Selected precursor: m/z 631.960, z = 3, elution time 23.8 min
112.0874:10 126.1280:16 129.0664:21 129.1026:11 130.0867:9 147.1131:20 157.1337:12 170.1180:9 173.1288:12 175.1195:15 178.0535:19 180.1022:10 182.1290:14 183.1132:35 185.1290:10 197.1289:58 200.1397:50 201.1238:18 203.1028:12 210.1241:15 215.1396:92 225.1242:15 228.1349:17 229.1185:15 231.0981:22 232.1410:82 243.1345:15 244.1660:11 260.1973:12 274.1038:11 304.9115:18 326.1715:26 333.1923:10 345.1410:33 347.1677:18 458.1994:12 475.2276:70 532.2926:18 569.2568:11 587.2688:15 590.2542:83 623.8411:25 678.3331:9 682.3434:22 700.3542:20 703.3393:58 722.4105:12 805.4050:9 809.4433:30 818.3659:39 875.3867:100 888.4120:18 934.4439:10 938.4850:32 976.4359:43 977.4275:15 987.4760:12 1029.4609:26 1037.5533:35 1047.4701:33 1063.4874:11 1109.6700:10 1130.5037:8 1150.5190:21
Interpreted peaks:
- y1 +R, 175.1195
- y2 +G, 232.1410
- y3 +D, 347.1677
- y4 +Q, 475.2276
- y5 +D, 590.2542
- y6 +L, 703.3393
- y7 +D, 818.3659
- y8 +G, 875.3867
- y9 +T, 976.4359
- y10 +A, 1047.4701
- b2 +EI, 243.1345
- b5 +TEN, 587.2688
- b6 +L, 700.3542
- y4-NH3, 458.1994
- y10-H2O, 1029.4609
- y11-CH4SO, 1130.5037
- b2-H2O, 225.1242
- b3-H2O, 326.1715
- b5-H2O, 569.2568
- b6-H2O, 682.3434
- a2, 215.1396
- int DL-CO, 201.1238
- int TE-CO, 203.1028
- int DL, 229.1185
- int TE, 231.0981
- int TGD, 274.1038
- int TEN, 345.1410
- imm. R-NH3, 112.0874
ID: EITENLM(+15.99)ATGDLDQDGR
Match probability: 0.90
Cleavages seen: 13 of 16
Organism: Homo sapiens
Measured neutral mass: 1892.858 Da
Order taken from the database: E1-I2, T3-N5
Probable second peptide in the scan: QVVESAYEVIK (2+), giving y1 147.1131, b2 228.1349, y2 260.1973, y6 722.4105, y7 809.4433, y8 938.4850, y9 1037.5533

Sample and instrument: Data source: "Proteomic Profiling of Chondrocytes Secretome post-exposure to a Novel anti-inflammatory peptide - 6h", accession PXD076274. Sample organism: Homo sapiens. Experimental condition: strain: SW1353. The sample was digested using trypsin. Measurements were performed with Q Exactive HF as the instrument.